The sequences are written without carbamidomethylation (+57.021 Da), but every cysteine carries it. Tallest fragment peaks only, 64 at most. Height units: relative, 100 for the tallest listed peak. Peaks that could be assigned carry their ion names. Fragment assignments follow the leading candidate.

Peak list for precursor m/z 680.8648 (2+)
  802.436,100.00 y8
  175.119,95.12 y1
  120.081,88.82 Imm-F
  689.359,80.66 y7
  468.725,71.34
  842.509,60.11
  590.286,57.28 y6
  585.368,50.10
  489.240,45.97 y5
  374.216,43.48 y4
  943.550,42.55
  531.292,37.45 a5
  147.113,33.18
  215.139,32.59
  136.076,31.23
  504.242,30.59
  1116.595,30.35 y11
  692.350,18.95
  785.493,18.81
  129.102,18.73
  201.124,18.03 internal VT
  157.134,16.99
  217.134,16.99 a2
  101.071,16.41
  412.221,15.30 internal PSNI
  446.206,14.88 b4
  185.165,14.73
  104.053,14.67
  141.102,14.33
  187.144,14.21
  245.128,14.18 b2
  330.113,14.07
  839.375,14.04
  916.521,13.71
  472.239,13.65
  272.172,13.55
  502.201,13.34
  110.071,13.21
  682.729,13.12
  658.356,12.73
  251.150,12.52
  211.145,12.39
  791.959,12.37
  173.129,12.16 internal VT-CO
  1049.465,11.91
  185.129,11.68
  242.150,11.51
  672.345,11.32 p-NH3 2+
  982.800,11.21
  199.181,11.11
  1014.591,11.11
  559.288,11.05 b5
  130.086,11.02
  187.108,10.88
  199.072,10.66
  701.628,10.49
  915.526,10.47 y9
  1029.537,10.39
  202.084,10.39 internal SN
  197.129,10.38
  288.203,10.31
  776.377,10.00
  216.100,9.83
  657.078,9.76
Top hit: FPSNIIVTN(deam)GAAR (0.99)
Modifications: deamidation on N9
Calculated mass: 1359.7147 Da
Share of listed intensity explained: 46%
Source protein: Proline and serine-rich protein 2 (PROSER2, Q86WR7)
Protein positions: 253-265
Species: Homo sapiens
Residues whose order the peaks leave open: F1-P2, S3-N4, G10-A12

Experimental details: Origin (species): Homo sapiens. Protease for the digest: trypsin. The technique used to fragment the peptides was HCD.